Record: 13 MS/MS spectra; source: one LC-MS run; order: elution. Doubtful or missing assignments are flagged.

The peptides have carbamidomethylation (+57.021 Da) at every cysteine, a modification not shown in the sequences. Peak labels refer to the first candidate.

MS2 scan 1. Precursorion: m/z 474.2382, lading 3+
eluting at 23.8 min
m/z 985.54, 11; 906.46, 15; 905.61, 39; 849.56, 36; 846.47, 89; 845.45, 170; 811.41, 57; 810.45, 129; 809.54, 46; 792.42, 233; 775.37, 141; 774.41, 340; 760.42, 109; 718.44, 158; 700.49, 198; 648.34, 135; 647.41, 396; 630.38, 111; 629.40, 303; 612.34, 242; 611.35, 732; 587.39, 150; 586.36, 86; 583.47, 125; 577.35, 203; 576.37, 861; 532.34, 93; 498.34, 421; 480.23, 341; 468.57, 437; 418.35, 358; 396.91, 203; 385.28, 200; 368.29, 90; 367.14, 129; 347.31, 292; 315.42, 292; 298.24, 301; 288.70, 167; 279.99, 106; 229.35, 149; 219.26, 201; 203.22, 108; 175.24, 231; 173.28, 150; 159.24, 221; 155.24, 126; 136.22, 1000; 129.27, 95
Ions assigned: y1+ +R at 175.24, y3+ +TA at 347.31, y4+ +A at 418.35, y6+ +TG at 576.37, y6++ at 288.70, y7+ +A at 647.41, y8+ +Y at 810.45, b2+ +CH at 298.24, b3+ +S at 385.28, b4+ +I at 498.34, b5+ +I at 611.35, b6+ +Y at 774.41, b7+ +A at 845.45, y7-H2O++ at 315.42, y8-H2O++ at 396.91, y9-H2O+ at 905.61, b3-H2O+ at 367.14, b4-H2O+ at 480.23, b9-H2O+ at 985.54, parent-H2O+++ at 468.57, imm Y at 136.22, y6+ isotope at 577.35, b5+ isotope at 612.34, y7+ isotope at 648.34, b6+ isotope at 775.37, y8+ isotope at 811.41, b7+ isotope at 846.47, y9-H2O+ isotope at 906.46
Rank 1: CHSIIYATGATAR, probability 99%
Error: -0.1 ppm
Backbone bonds with an ion: 9 of 12
Order not fixed by the main ion series: C1-H2, T8-G9, T11-A12

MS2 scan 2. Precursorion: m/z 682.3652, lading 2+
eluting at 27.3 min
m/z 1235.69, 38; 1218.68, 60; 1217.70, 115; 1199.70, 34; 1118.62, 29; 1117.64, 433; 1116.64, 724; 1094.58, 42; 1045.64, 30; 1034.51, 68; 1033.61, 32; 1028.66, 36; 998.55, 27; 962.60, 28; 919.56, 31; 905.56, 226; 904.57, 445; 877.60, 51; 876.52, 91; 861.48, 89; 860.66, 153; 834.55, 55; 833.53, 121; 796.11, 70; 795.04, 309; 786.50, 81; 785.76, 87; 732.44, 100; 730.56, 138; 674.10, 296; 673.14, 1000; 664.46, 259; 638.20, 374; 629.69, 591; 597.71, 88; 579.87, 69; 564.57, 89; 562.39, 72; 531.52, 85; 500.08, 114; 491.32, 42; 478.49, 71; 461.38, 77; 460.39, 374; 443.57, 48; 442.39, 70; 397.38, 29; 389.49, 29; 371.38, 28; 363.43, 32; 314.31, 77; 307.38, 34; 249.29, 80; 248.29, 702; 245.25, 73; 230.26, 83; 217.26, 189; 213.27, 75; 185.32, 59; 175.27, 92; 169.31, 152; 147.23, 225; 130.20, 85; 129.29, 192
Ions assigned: y1+ +K at 147.23, y2+ +T at 248.29, y3+ +D at 363.43, y4+ +P at 460.39, y5+ +A at 531.52, y10+ at 1094.58, b4+ at 562.39, b6+ +GI at 732.44, b7+ +T at 833.53, b8+ +A at 904.57, b10+ +PD at 1116.64, b11+ +T at 1217.70, y2-H2O+ at 230.26, y4-H2O+ at 442.39, b11-H2O+ at 1199.70, a3+ at 371.38, a8+ at 876.52, parent-H2O++ at 673.14, y4+ isotope at 461.38, b7+ isotope at 834.55, b8+ isotope at 905.56, b10+ isotope at 1117.64, b11+ isotope at 1218.68
Rank 1: IREYGITAPDTK, probability 99%
Error: +1.1 ppm
Backbone bonds with an ion: 8 of 11
Order not fixed by the main ion series: I1-R2, E3-Y4, G5-I6

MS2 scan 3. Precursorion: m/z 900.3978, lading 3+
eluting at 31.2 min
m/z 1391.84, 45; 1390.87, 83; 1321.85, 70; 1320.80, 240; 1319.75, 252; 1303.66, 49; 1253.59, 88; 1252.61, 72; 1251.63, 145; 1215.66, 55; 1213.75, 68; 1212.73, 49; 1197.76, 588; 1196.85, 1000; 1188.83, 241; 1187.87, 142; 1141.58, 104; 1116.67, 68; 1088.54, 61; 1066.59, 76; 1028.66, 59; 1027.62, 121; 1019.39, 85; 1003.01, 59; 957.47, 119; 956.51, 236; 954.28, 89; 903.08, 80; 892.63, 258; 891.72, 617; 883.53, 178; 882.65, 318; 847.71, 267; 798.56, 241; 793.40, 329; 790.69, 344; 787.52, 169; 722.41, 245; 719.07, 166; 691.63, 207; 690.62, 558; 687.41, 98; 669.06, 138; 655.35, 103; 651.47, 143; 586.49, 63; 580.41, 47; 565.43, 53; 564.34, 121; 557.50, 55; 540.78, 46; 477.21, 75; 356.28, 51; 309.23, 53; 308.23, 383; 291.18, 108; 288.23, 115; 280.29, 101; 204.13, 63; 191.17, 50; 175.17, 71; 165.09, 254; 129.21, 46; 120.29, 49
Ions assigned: y1+ +R at 175.17, y4+ +STN at 477.21, y5+ +S at 564.34, y6+ +S at 651.47, y7+ +A at 722.41, y8+ +A at 793.40, y9+ +Y at 956.51, y10+ +A at 1027.62, y11+ +N at 1141.58, y12+ +A at 1212.73, y20++ at 1019.39, y23++ +PEE at 1196.85, b2+ +FC at 308.23, b10+ at 1215.66, b17++ at 954.28, y14-H2O++ at 690.62, b2-NH3+ at 291.18, y5+ isotope at 565.43, y9+ isotope at 957.47, y10+ isotope at 1028.66
Rank 1: FCPEESSHLQSGQANAYAASSSTNR, probability 99%
Error: +1.4 ppm
Backbone bonds with an ion: 13 of 24
Order not fixed by the main ion series: F1-C2, P3-E5, S6-Q10, S11-Q13, S22-N24

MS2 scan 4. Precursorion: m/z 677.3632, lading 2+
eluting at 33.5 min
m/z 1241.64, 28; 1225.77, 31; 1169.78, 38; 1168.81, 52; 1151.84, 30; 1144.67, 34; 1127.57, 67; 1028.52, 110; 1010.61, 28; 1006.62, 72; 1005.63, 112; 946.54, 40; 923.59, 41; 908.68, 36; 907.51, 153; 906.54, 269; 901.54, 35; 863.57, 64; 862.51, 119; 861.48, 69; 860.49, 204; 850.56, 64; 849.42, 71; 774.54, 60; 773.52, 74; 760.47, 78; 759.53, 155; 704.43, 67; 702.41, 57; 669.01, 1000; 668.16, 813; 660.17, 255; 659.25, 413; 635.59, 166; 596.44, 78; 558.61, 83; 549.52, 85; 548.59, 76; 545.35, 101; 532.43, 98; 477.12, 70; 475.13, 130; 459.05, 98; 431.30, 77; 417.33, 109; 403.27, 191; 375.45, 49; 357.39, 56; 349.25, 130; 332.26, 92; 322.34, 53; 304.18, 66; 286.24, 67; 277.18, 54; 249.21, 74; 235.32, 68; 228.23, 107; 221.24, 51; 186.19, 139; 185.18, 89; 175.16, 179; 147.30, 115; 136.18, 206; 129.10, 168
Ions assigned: y1+ +K at 147.30, y4+ +AGK at 403.27, y5+ +E at 532.43, y7+ +NI at 759.53, y8+ +F at 906.54, y9+ +V at 1005.63, y10+ +Y at 1168.81, y11+ +G at 1225.77, b2+ +QG at 186.19, b3+ +Y at 349.25, y1-H2O+ at 129.10, b4-NH3+ at 431.30, a8+ at 923.59, y3+ or b3-NH3+ at 332.26, parent-H2O++ at 668.16, imm Y at 136.18, y7+ isotope at 760.47, y8+ isotope at 907.51, y9+ isotope at 1006.62, y10+ isotope at 1169.78
Rank 1: QGYVFNIEAGKK, probability 99%
Error: +2.2 ppm
Backbone bonds with an ion: 8 of 11
Order not fixed by the main ion series: N6-I7, A9-K11

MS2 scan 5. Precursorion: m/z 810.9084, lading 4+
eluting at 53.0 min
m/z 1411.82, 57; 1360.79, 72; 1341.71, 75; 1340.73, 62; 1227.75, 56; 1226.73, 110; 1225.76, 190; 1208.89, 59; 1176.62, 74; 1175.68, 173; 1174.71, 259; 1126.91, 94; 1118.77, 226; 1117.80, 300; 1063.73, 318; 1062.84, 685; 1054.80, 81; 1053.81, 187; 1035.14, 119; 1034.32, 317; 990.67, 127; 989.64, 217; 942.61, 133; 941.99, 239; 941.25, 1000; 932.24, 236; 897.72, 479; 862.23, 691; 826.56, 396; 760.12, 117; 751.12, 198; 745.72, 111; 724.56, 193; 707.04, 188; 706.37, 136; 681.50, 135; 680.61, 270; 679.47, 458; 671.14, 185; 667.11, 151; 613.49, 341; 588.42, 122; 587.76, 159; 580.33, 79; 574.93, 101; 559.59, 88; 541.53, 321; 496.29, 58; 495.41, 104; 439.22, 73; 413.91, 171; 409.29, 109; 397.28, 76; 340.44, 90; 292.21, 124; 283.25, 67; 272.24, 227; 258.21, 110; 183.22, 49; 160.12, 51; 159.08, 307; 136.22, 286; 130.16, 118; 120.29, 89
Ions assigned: y12++ at 667.11, y16++ at 897.72, y17++ +S at 941.25, b6+ at 679.47, b13++ at 724.56, b21++ at 1174.71, y1-NH3+ or b2++ at 130.16, imm F at 120.29, imm Y at 136.22
Rank 1: EEDGFTLVNLNQSQVSFARDPYILASQAK, probability 75%

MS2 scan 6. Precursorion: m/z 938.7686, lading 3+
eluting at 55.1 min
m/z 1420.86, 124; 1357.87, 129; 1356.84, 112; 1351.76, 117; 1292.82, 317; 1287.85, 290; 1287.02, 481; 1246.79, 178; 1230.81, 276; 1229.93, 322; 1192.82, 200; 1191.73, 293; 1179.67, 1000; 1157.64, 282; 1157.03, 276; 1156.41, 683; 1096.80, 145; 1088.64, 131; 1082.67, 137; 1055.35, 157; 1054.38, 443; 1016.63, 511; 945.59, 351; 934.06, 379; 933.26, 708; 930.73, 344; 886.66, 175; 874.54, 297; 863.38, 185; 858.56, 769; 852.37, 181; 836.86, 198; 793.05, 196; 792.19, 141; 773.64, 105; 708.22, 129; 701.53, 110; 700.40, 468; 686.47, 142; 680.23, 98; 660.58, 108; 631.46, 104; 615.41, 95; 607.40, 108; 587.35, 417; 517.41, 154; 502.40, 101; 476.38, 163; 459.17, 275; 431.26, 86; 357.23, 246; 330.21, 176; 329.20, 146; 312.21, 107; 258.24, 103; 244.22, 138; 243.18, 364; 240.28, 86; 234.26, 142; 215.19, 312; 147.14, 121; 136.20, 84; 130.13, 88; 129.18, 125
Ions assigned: y1+ +K at 147.14, y2+ +S at 234.26, y5+ +PEM(+15.99) at 607.40, y18++ at 1054.38, y20++ +GF at 1156.41, y21++ +F at 1229.93, y22++ +N at 1287.02, y22+++ at 858.56, b2+ +LE at 243.18, b3+ +N at 357.23, b6+ +FGF at 708.22, y1-H2O+ at 129.18, a2+ at 215.19, a3+ at 329.20, imm Y at 136.20
Rank 1: LENFGFIQFRPGGEYHSNNPEM(+15.99)SK, probability 90%
Error: -1.0 ppm
Backbone bonds with an ion: 7 of 23
Order not fixed by the main ion series: L1-E2, G5-F6, I7-N19, P20-M22

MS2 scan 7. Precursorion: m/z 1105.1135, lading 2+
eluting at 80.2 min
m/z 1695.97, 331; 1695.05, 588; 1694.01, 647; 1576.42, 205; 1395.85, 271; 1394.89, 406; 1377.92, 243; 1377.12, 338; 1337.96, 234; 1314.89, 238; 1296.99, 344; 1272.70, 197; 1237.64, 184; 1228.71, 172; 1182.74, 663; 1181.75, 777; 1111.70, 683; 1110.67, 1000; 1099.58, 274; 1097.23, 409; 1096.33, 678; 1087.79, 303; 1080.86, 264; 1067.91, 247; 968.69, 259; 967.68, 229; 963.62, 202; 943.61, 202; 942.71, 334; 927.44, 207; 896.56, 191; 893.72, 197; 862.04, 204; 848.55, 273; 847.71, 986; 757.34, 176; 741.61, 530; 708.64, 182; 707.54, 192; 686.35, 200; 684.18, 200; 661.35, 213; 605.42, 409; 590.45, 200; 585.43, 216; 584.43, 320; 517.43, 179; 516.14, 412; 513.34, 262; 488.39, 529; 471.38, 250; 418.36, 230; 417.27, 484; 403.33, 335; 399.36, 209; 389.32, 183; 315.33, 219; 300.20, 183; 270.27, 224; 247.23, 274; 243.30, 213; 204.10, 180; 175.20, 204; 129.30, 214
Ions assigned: y4+ at 418.36, y6+ +AT at 590.45, y7+ +A at 661.35, y10+ +PAI at 942.71, y12+ +PA at 1110.67, y13+ +A at 1181.75, y15+ +GV at 1337.96, y16+ +G at 1394.89, y19+ +PTT at 1694.01, y19++ at 847.71, b2+ +VF at 247.23, b4+ +VG at 403.33, b12+ at 1099.58, a5+ at 488.39, parent-H2O++ at 1096.33, y10+ isotope at 943.61, y12+ isotope at 1111.70, y13+ isotope at 1182.74, y16+ isotope at 1395.85, y19+ isotope at 1695.05
Rank 1: VFVGLPTTGGVAPAPAIAATEAKA, probability 90%
Error: -1.3 ppm
Backbone bonds with an ion: 11 of 23
Source protein: Mitochondrial phosphate carrier protein 3, mitochondrial (MPT3, Q9FMU6)
Taxon: Arabidopsis thaliana
Order not fixed by the main ion series: V1-F2, V3-G4, P6-T8, G10-V11, P13-A14, P15-I17, A19-T20, E21-A24

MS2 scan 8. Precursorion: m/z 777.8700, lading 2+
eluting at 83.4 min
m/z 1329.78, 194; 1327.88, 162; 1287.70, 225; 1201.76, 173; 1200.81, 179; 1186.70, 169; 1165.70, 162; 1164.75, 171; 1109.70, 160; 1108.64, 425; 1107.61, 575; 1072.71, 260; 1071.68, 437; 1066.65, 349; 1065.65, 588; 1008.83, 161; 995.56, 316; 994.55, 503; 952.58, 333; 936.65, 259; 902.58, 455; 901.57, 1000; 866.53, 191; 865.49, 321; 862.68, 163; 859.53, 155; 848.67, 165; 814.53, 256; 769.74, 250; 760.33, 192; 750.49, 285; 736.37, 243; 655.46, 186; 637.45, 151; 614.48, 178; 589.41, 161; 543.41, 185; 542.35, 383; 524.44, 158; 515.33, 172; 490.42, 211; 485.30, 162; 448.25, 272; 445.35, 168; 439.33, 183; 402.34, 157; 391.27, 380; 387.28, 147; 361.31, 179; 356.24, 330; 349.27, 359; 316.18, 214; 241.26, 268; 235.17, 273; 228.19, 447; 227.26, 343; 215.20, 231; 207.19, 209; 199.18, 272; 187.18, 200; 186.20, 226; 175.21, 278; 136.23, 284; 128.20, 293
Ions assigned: y1+ +R at 175.21, y2+ +W at 361.31, y4+ +NN at 589.41, y5+ +F at 736.37, y6+ +E at 865.49, y7+ +E at 994.55, y8+ +I at 1107.61, b2+ +SF at 235.17, b3+ +N at 349.27, b4+ +V at 448.25, a2+ at 207.19, y6+ isotope at 866.53, y7+ isotope at 995.56, y8+ isotope at 1108.64
Rank 1: SFNVIEEFNNWR, probability 99%
Error: -0.5 ppm
Backbone bonds with an ion: 9 of 11
Order not fixed by the main ion series: S1-F2

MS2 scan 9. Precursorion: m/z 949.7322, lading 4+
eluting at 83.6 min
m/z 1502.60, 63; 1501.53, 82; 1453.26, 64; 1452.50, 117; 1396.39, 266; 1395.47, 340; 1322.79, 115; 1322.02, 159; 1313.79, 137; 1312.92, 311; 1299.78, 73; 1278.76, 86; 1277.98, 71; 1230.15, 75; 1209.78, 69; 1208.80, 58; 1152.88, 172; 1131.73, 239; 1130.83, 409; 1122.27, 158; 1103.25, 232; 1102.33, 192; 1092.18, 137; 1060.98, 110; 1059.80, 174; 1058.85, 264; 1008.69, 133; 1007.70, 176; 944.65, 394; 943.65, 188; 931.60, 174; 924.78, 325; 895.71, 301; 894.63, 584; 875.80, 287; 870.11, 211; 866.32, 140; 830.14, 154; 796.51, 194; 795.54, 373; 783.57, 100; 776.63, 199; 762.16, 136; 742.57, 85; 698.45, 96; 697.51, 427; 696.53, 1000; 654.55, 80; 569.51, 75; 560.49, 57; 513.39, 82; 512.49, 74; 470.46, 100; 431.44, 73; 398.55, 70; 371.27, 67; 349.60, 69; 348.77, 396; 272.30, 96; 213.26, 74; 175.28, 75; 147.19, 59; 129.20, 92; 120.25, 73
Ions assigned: y1+ +R at 175.28, y2+ +P at 272.30, y3+ +V at 371.27, y4+ +V at 470.46, y6+ +PE at 696.53, y6++ at 348.77, y7+ +V at 795.54, y7++ at 398.55, y8+ +V at 894.63, y9+ +I at 1007.70, b6+ at 654.55, b7+ +E at 783.57, b11+ at 1299.78, b14++ +TEE at 830.14, b18++ at 1058.85, b19++ +S at 1102.33, b20++ +G at 1130.83, b23++ +PPT at 1277.98, b24++ +S at 1322.02, b25++ +F at 1395.47, b27++ +IV at 1501.53, b24-H2O++ at 1312.92, imm F at 120.25, y6+ isotope at 697.51, y7+ isotope at 796.51, y8+ isotope at 895.71, y9+ isotope at 1008.69
Rank 1: KLAELVEEEEETEEAKEESGPPTSFIVVPEVVPR, probability 99%
Error: +0.2 ppm
Backbone bonds with an ion: 17 of 33
Order not fixed by the main ion series: K1-V6, T12-E14, A15-E18, P21-T23, P29-E30

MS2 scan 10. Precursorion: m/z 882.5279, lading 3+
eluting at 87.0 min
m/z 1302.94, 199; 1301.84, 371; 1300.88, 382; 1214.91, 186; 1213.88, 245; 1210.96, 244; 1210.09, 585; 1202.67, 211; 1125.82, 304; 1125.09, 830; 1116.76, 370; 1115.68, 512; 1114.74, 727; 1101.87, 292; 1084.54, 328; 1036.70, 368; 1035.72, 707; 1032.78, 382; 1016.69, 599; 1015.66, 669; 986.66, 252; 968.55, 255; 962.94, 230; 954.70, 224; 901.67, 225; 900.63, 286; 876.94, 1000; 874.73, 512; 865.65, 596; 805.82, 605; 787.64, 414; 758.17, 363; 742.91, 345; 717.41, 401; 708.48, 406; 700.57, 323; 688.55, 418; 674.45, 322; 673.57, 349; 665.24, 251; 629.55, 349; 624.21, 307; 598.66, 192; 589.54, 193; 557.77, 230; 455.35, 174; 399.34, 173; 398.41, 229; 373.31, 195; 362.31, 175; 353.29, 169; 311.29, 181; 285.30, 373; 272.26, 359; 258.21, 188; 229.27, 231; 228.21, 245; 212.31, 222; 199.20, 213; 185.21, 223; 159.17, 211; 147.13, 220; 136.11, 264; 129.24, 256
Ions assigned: y1+ +K at 147.13, y3+ +SK at 362.31, y5+ +QV at 589.54, y6+ +V at 688.55, y7+ +V at 787.64, y8+ +L at 900.63, y9+ +D at 1015.66, y10+ +V at 1114.74, y11+ +V at 1213.88, y12+ +S at 1300.88, y13++ +V at 700.57, y15++ +PN at 805.82, y18++ +VPT at 954.70, y19++ +R at 1032.78, y21++ +AL at 1125.09, y23++ +GI at 1210.09, b2+ +LN at 228.21, b3+ +G at 285.30, b4+ +I at 398.41, b10+ at 1035.72, b12++ +PN at 624.21, b13++ +V at 673.57, b14++ +S at 717.41, y2-NH3+ at 258.21, parent-H2O+++ at 876.94, b10+ isotope at 1036.70, y10+ isotope at 1115.68, y11+ isotope at 1214.91, y12+ isotope at 1301.84
Rank 1: LNGIALRVPTPNVSVVDLVVQVSKK, probability 99%
Error: -0.8 ppm
Backbone bonds with an ion: 17 of 24
Order not fixed by the main ion series: L1-N2, A5-L6, V8-T10, P11-N12, Q21-V22, S23-K24

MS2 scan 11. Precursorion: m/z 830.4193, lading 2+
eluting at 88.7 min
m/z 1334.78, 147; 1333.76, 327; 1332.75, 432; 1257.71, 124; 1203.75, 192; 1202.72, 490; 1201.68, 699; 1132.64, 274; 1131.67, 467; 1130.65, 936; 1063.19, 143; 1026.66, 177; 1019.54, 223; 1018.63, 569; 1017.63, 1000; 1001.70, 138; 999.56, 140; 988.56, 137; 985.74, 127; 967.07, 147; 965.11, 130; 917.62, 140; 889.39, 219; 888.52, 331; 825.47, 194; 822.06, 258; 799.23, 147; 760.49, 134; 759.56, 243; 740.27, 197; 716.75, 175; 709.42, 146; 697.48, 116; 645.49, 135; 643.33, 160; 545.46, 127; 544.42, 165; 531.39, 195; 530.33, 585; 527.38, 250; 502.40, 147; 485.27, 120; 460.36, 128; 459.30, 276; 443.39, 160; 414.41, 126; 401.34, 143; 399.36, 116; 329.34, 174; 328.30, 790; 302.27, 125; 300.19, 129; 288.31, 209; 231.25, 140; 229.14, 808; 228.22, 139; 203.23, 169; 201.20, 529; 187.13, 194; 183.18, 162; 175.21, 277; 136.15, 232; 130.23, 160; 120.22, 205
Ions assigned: y1+ +R at 175.21, y2+ +L at 288.31, y3+ +I at 401.34, y5+ +DE at 645.49, y6+ +N at 759.56, y7+ +E at 888.52, y8+ +E at 1017.63, y9+ +I at 1130.65, y10+ +A at 1201.68, y11+ +M at 1332.75, b2+ +DI at 229.14, b3+ +V at 328.30, b4+ +M at 459.30, b6+ +AI at 643.33, y8-H2O+ at 999.56, a2+ at 201.20, a3+ at 300.19, a5+ at 502.40, b5+ or y4+ at 530.33, y6+ isotope at 760.49, y7+ isotope at 889.39, y8+ isotope at 1018.63, y9+ isotope at 1131.67, y10+ isotope at 1202.72, y11+ isotope at 1333.76
Rank 1: DIVMAIEENDEILR, probability 99%
Error: +3.3 ppm
Backbone bonds with an ion: 11 of 13
Order not fixed by the main ion series: D1-I2, D10-E11

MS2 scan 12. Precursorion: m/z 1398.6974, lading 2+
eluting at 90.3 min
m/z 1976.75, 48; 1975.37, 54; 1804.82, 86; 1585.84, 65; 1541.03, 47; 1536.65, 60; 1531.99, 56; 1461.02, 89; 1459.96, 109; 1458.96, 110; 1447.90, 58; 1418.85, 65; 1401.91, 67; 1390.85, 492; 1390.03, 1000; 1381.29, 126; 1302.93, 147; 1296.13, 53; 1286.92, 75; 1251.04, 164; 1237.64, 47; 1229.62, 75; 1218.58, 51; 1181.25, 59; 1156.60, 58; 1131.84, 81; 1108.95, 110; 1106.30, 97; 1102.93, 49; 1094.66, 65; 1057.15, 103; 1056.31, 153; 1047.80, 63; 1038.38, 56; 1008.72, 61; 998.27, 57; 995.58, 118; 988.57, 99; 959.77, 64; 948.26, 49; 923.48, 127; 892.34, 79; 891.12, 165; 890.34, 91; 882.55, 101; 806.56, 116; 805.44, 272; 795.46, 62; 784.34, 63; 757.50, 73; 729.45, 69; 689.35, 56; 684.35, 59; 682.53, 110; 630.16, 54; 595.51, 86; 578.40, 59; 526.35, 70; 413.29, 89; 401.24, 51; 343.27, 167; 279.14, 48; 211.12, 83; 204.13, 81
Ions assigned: y6+ at 682.53, y7+ +L at 795.46, y8+ +S at 882.55, y9+ +L at 995.58, y10+ +I at 1108.95, y11+ +E at 1237.64, y14+ +GQY at 1585.84, y17+ +PYE at 1975.37, y23++ at 1251.04, b3-H2O+ at 279.14, b9-NH3+ at 805.44, a15+ at 1531.99, y5+ or b7+ at 595.51, parent-H2O++ at 1390.03, b9-NH3+ isotope at 806.56
Rank 1: QPAPSGGNLPYEGQYEILSLSGSYIR, probability 90%
Error: +1.3 ppm
Backbone bonds with an ion: 9 of 25
Order not fixed by the main ion series: Q1-A3, P4-L9, P10-E12, G13-Y15, S21-R26

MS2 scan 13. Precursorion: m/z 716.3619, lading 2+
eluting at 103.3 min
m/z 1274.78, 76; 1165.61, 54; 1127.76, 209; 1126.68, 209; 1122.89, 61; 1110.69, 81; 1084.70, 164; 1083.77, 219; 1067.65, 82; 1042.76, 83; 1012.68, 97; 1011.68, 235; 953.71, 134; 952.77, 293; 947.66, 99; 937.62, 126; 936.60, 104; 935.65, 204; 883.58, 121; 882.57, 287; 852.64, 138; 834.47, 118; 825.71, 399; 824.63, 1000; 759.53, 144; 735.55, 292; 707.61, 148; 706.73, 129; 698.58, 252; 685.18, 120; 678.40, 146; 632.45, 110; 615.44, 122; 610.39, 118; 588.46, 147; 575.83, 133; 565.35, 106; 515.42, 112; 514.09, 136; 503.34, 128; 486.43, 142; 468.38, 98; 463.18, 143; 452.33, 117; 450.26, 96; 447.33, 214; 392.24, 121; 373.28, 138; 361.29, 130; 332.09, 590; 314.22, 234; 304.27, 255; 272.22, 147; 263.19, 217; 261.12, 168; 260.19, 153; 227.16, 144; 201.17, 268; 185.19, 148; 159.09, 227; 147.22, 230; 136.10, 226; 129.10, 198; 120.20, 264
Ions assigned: y1+ +K at 147.22, y3+ +LT at 361.29, y5+ +NL at 588.46, y6+ +F at 735.55, y7+ +F at 882.57, y8+ +E at 1011.68, y9+ +D at 1126.68, b2+ +AS at 159.09, y1-H2O+ at 129.10, parent-H2O++ at 707.61, imm F at 120.20, y7+ isotope at 883.58, y8+ isotope at 1012.68
Rank 1: ASFDEFFNLLTK, probability 90%
Error: +0.7 ppm
Backbone bonds with an ion: 8 of 11
Order not fixed by the main ion series: A1-S2, N8-L9, L10-T11

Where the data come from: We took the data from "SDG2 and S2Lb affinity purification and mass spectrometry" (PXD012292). The biological material was derived from Arabidopsis thaliana. Affinity purification-mass spectrometry was used to identify proteins interacting with the Arabidopsis histone H3K4 methyltransferase SDG2 and the COMPASS-like subunit S2Lb. Immunoprecipitates from myc-SDG2 and S2Lb-GFP expressing seedlings were compared with wild-type seedling controls across biological replicates. Sample details: material: seedlings; time: 10 days old. Proteins were subjected to digestion with trypsin. Run on Orbitrap Fusion. The fragment scans are low resolution (about ±0.5 m/z).